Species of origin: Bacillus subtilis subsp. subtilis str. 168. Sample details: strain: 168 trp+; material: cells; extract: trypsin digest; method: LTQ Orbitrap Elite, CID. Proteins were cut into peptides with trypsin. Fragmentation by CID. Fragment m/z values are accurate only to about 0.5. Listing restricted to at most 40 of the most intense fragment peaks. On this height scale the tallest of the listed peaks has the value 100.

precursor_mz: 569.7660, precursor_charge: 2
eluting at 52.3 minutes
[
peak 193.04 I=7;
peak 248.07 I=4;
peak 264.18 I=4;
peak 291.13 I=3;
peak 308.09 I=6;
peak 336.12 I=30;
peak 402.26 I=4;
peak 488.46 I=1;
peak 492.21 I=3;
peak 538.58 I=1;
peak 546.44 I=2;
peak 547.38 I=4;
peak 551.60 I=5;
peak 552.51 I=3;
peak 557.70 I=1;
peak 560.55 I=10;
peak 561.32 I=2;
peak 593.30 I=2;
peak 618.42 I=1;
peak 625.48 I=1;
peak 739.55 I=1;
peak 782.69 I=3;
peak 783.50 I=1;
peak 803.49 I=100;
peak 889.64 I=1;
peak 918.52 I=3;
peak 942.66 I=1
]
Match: (cam)-YDPLTSEEK [favoured]
Neutral mass: 1137.517 Da
Fragment matches: 193.04 [a1] | 308.09 [a2] | 336.12 [b2] | 402.26 [y7^2] | 492.21 [y4] | 560.55 [parent-H2O^2] | 593.30 [y5] | 803.49 [y7] | 918.52 [y8]